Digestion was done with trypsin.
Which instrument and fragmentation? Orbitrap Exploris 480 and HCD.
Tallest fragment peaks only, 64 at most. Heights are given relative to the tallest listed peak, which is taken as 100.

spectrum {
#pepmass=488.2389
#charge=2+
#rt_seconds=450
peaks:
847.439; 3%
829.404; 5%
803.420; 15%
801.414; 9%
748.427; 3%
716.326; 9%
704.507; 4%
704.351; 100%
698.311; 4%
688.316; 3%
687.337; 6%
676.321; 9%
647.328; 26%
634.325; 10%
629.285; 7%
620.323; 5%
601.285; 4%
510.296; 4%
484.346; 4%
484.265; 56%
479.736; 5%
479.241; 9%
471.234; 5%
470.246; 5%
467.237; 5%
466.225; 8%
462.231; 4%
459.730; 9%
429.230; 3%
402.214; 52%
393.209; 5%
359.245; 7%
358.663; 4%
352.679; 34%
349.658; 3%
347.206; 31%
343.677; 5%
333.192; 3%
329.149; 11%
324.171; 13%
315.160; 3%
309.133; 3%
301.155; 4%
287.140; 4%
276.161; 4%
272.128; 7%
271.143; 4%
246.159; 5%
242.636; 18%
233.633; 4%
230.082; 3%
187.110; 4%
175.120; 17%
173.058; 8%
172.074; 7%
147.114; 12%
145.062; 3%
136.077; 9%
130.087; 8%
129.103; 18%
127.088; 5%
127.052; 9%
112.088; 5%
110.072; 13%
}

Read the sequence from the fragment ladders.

Precursor neutral mass is 974.463 Da (m/z 488.2389, charge state 2+).

Starting from water plus a proton (19.018), the y series reads from the C-terminus:
y1 175.120: +156.102 = R
y2 246.159: +71.039 = A
y3 347.206: +101.047 = T
y4 484.265: +137.059 = H
y5 647.328: +163.063 = Y
y6 704.351: +57.023 = G
y7 803.420: +99.069 = V
Remainder from the last y ion to MH+: 172.05 = a gap consistent with D + G

Take a proton (1.007) as the start and read the b series from the N-terminus:
b2 173.058: +172.051 = a gap consistent with D + G
b3 272.128: +99.070 = V
b4 329.149: +57.021 = G

Combined: (172.051 Da)VGYHTAR. These steps give only the mass of each gap.

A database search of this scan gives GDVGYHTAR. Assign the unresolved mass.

172.051: GD, 172.048 by calculation
The whole peptide comes to 974.457 Da, against 974.463 measured.

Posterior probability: 0.99
Fragment matches: 110.072 imm H | 112.088 imm R-NH3 | 136.077 imm Y | 145.062 a2 | 173.058 b2 | 175.120 y1 | 233.633 y4-H2O 2+ | 242.636 y4 2+ | 246.159 y2 | 272.128 b3 | 301.155 a4 | 315.160 y5-H2O 2+ | 324.171 y5 2+ | 329.149 b4 | 343.677 y6-H2O 2+ | 347.206 y3 | 352.679 y6 2+ | 393.209 y7-H2O 2+ | 402.214 y7 2+ | 459.730 y8 2+ | 467.237 y4-NH3 | 484.265 y4 | 647.328 y5 | 704.351 y6 | 803.420 y7